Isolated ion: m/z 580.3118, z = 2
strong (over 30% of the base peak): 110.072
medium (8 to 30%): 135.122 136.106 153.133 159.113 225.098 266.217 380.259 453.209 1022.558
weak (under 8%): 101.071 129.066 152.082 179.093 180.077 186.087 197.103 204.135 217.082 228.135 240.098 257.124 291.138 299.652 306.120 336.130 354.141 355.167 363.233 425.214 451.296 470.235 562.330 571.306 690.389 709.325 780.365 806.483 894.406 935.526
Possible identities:
1. HSEVQQANLK[Label:13C(6)]	very high
Modifications: a heavy SILAC label on K10 | Chemical formula: C42[13C]6H80N16O17 | Mass error: +0.2 ppm | Matched intensity: 87% | Bonds covered: 9 of 9 | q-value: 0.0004 | From protein: Coatomer subunit beta' (Copb2, O55029) | Organism: Mus musculus | Measured neutral mass: 1158.609 Da | Residues whose order the peaks leave open: none
Ions assigned: immonium Q = 101.07, immonium H = 110.07, y1-H2O = 135.12, y1-NH3 = 136.11, y1 = 153.13, int AN = 186.09, a2 = 197.10, int SE = 217.08, b2 = 225.10, int VQ = 228.14, int QQ = 257.12, y2 = 266.22, b5(2+) = 291.14, b3-H2O = 336.13, b3 = 354.14, b6(2+) = 355.17, y3-NH3 = 363.23, y3 = 380.26, a4 = 425.21, y4 = 451.30, b4 = 453.21, y5-NH3 = 562.33, precursor-H2O(2+) = 571.31, y6-NH3 = 690.39, b6 = 709.33, b7 = 780.37, y7 = 806.48, b8 = 894.41, y8 = 935.53, y9 = 1022.56

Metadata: This one is from Mus musculus. Sample conditions: treatment: germ-free. Digestion enzyme: trypsin. MS/MS fragmentation: HCD.